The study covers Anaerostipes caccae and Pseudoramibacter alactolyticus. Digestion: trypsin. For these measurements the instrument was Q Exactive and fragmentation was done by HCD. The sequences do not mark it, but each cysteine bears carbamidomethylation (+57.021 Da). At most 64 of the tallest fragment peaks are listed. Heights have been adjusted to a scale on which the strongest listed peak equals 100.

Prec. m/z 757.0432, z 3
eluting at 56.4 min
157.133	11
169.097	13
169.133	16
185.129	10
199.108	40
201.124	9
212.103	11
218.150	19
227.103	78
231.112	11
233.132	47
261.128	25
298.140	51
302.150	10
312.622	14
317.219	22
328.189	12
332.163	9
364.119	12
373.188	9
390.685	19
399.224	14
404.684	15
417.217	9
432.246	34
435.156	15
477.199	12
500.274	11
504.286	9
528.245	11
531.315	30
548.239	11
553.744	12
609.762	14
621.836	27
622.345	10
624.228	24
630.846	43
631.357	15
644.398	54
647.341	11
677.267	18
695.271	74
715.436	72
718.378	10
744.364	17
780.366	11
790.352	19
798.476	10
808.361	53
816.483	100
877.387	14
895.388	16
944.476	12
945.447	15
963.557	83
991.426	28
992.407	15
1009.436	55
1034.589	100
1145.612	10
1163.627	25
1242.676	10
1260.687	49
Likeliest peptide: M(ox)LSEM(ox)AISNPEAFTALVDVAK (prob. 99%)
Mods: oxidation on M1 and oxidation on M5; Molecular formula: C98H161N23O34S2; Precursor mass error: +2.6 ppm; Bonds covered: 17 of 20; Order not fixed by the main ion series: M1-L2, S3-E4, A20-K21
Identified fragments: 157.133 = AI-CO internal, 185.129 = AI internal, 199.108 = PE-CO internal, 201.124 = y_2-NH3, 212.103 = NP internal, 218.150 = y_2, 227.103 = PE internal, 233.132 = a_2, 261.128 = b_2, 298.140 = PEA internal, 317.219 = y_3, 328.189 = LVD internal, 332.163 = M(ox)AI internal, 364.119 = SEM(ox) internal, 399.224 = ALVD internal, 432.246 = y_4, 435.156 = SEM(ox)A internal, 477.199 = b_4, 531.315 = y_5, 621.836 = y_12-H2O++, 624.228 = b_5, 630.846 = y_12++, 644.398 = y_6, 677.267 = b_6-H2O, 695.271 = b_6, 715.436 = y_7, 744.364 = b_7-CH4SO, 780.366 = a_7, 790.352 = b_7-H2O, 798.476 = y_8-H2O, 808.361 = b_7, 816.483 = y_8, 877.387 = b_8-H2O, 895.388 = b_8, 963.557 = y_9, 991.426 = b_9-H2O, 992.407 = b_9-NH3, 1009.436 = b_9, 1034.589 = y_10, 1145.612 = y_11-H2O, 1163.627 = y_11, 1242.676 = y_12-H2O, 1260.687 = y_12